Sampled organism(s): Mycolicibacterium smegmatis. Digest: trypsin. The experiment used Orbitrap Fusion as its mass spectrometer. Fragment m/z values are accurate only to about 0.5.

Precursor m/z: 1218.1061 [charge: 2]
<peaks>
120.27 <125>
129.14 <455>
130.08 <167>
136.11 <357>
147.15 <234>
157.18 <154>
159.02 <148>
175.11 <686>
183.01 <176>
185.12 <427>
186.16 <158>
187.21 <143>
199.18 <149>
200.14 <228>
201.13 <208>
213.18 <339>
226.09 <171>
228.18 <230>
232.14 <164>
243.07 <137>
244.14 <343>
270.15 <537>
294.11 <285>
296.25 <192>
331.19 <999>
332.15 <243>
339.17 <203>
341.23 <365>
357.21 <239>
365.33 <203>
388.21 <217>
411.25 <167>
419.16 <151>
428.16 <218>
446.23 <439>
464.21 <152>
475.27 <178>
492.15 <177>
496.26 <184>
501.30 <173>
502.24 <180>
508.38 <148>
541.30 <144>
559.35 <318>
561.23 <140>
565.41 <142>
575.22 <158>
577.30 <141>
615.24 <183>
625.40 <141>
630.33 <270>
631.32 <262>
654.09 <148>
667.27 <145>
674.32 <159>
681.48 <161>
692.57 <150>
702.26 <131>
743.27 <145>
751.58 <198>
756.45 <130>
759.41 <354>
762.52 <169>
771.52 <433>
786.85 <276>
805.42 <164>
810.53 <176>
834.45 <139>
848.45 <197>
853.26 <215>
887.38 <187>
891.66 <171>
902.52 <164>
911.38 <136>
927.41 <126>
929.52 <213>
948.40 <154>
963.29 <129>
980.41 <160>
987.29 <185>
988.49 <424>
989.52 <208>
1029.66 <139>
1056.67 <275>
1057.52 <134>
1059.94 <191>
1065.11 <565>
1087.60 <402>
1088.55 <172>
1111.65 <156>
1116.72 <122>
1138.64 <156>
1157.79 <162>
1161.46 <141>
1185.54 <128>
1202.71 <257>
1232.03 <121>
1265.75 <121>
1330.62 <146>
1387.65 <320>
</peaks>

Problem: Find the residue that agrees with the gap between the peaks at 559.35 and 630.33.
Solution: The gap comes to 70.98. The residue that fits is alanine (A), residue mass 71.04.

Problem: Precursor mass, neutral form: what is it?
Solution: First m/z − 1.00728, then × 2: 2434.198 Da.

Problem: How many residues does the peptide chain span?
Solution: Peptide length = 24 residues.

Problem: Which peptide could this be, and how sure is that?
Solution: LVGVSGYEAATGQDVTQEAIDGVR
Chance of being right: 99%

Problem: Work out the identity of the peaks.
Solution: 136.11 = immonium Y, 175.11 = y1, 185.12 = a2, 213.18 = b2, 270.15 = b3, 331.19 = y3, 341.23 = a4, 446.23 = y4, 541.30 = y5-H2O, 559.35 = y5, 630.33 = y6, 759.41 = y7, 805.42 = b8, 848.45 = a9, 887.38 = y8, 929.52 = b10-H2O, 988.49 = y9, 989.52 = y9 isotope, 1087.60 = y10, 1088.55 = y10 isotope, 1185.54 = y11-NH3, 1202.71 = y11, 1330.62 = y12, 1387.65 = y13

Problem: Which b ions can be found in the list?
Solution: b2, b3 and b8.

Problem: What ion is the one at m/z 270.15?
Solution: That peak, m/z 270.15, is b3: the first 3 residues (LVG), charge 1+.

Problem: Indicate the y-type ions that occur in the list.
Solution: y1, y3, y4, y5, y6, y7, y8, y9, y10, y11, y12 and y13.

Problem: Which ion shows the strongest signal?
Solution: The peak at m/z 331.19 comes from y3, that is, the last 3 residues (GVR), charge 1+.